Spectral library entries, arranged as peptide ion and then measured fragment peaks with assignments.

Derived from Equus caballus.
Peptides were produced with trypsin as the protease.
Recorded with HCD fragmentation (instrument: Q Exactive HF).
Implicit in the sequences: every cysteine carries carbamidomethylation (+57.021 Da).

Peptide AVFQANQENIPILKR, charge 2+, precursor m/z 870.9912
101.071 8 = imm. Q,
120.081 50 = imm. F,
129.102 23,
136.076 7,
143.118 28 = a2,
147.113 10,
165.102 19,
171.113 20 = b2,
175.119 43 = y1,
200.139 5,
201.123 5,
204.134 11,
240.135 6,
242.148 30,
242.184 9 = LK internal,
262.118 6,
276.134 50 = FQ internal,
301.187 38,
303.214 16 = y2,
318.181 13 = b3,
335.207 9,
341.220 6,
347.171 9 = FQA internal,
416.298 17 = y3,
446.239 12 = b4,
473.238 6,
517.276 10 = b5,
609.410 7 = y5-NH3,
626.434 100 = y5,
643.344 5,
648.370 6 = y11^2+,
650.329 11,
703.890 10 = y12-NH3^2+,
739.518 12 = y6,
768.417 5,
785.936 12 = y13^2+,
786.442 13 = y13^2+ M+1,
797.431 7,
853.568 23 = y7,
862.464 8,
862.953 7,
891.440 6,
975.447 7,
982.604 30 = y8,
983.623 13,
1020.470 7,
1093.638 7 = y9-NH3,
1098.528 11 = b10-NH3,
1110.661 22 = y9,
1138.516 12,
1155.561 6,
1167.544 8,
1207.683 9 = y10-NH3,
1224.705 44 = y10,
1226.734 6,
1278.733 8,
1295.741 42 = y11,
1297.720 9,
1298.652 13,
1299.649 28,
1400.698 7,
1423.799 9 = y12,
1440.683 14,
1499.762 9
Estimated probability: 99%

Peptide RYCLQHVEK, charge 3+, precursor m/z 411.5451
101.071 14 = imm. Q,
102.055 14 = imm. E,
110.071 100 = imm. H,
112.087 12 = imm. R-NH3,
113.071 10,
116.017 8,
120.081 36,
127.086 9,
129.102 85 = y1-H2O,
130.086 33 = y1-NH3,
136.076 37 = imm. Y,
141.065 7,
141.101 12,
143.118 8,
147.112 22 = y1,
148.075 16,
157.109 8,
159.076 12,
166.062 6,
167.093 16,
169.097 6,
175.119 34,
186.124 9,
187.109 6,
193.061 6,
193.098 15,
201.122 8,
204.133 19,
209.140 9,
221.103 6,
223.153 7,
230.146 6,
237.134 12,
240.134 11,
240.604 9 = b3^2+,
249.099 7,
251.150 7,
258.145 10 = y2-H2O,
294.167 11,
301.435 11,
320.170 11 = b2,
337.198 9,
408.551 9,
408.607 7,
409.230 7,
415.707 12,
429.702 10 = b6^2+,
432.909 7,
480.203 20 = b3,
487.252 6,
495.761 9,
504.772 6,
512.284 9 = y4,
537.258 7,
544.277 9,
549.296 9,
565.292 14 = a4,
566.288 7,
593.290 7 = b4,
623.320 9 = y5-NH3,
640.326 6,
671.344 7,
721.346 29 = b5,
858.407 8 = b6
Estimated probability: 99%